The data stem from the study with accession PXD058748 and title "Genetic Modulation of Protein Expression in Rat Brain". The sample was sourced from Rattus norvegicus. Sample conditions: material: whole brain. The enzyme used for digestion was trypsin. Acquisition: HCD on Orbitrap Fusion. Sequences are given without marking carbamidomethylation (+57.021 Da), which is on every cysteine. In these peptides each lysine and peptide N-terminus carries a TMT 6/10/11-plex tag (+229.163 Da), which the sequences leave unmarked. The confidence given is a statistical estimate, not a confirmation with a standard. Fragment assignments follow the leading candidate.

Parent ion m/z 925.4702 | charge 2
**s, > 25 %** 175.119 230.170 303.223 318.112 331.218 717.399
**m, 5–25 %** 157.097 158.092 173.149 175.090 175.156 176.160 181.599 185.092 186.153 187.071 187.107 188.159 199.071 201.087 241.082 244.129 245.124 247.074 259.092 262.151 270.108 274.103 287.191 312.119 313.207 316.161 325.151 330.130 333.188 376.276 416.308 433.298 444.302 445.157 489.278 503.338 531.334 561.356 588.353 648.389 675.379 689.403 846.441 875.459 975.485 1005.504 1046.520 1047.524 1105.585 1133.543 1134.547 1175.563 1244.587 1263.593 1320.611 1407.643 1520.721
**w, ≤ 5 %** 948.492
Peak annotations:
m/z 175.119: y1 +R
m/z 262.151: y2 +S
m/z 333.188: y3 +A
m/z 489.278: y5 +GV
m/z 675.379: y7 +SV
m/z 875.459: y9 +AE
m/z 1133.543: y11 +EE
m/z 331.218: b1 +T
m/z 444.302: b2 +L
m/z 531.334: b3 +S
m/z 588.353: b4 +G
m/z 717.399: b5 +E
m/z 846.441: b6 +E
m/z 975.485: b7 +E
m/z 1046.520: b8 +A
m/z 1175.563: b9 +E
m/z 158.092: y1-NH3
m/z 245.124: y2-NH3
m/z 316.161: y3-NH3
m/z 1244.587: b10-H2O
m/z 303.223: a1
m/z 416.308: a2
m/z 503.338: a3
m/z 689.403: a5
m/z 157.097: internal VG
m/z 187.071: internal GE
m/z 187.107: internal SV
m/z 201.087: internal EA
m/z 241.082: internal EE-H2O
m/z 244.129: internal SVG
m/z 259.092: internal EE
m/z 274.103: internal SGE
m/z 312.119: internal EEA-H2O
m/z 330.130: internal EEA
m/z 445.157: internal GEEE
m/z 230.170: whole tag
ID: TLSGEEEAESVGVASR (99%)
Precursor mass error: -0.5 ppm | Explained intensity: 69% | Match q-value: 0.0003 | Protein's organism: Rattus norvegicus